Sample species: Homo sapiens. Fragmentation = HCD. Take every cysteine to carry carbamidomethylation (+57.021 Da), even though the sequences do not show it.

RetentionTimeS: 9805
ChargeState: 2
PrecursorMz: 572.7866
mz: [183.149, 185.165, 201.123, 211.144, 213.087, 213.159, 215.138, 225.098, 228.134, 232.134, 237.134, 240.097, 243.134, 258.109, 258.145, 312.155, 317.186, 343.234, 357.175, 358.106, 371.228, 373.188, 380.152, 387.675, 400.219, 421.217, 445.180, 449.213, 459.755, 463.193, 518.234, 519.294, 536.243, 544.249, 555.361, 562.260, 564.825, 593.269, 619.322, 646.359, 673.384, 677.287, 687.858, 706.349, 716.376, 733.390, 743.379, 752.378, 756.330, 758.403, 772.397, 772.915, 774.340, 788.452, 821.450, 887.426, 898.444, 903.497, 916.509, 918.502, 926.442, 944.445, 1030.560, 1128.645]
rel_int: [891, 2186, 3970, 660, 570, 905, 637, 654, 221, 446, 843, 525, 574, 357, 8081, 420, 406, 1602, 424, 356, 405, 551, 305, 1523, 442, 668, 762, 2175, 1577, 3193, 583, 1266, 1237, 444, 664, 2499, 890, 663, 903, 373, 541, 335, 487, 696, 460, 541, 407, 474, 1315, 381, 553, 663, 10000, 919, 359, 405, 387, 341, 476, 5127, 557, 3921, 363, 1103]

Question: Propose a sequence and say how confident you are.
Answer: SIGLPDVHSGY
P(correct): 0.99

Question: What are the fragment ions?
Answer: 463.193 = y4 | 562.260 = y5 | 677.287 = y6 | 774.340 = y7 | 387.675 = y7^2+ | 887.426 = y8 | 944.445 = y9 | 201.123 = b2 | 258.145 = b3 | 371.228 = b4 | 445.180 = y4-H2O | 544.249 = y5-H2O | 756.330 = y7-H2O | 926.442 = y9-H2O | 343.234 = a4 | 183.149 = int LP-CO | 211.144 = int LP | 213.087 = int PD | 225.098 = int HS | 237.134 = int VH | 312.155 = int PDV | 449.213 = int PDVH | 536.243 = int PDVHS | 593.269 = int PDVHSG

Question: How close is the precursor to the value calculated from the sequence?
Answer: m/z (calc) = 572.7853; error = +2.3 ppm.

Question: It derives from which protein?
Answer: RNA-splicing ligase RtcB homolog (RTCB, Q9Y3I0), residues 82 to 92.

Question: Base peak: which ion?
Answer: Ion y7 is the peak at m/z 774.340: the last 7 residues (PDVHSGY), charge 1+.

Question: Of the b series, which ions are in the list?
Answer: b2, b3 and b4.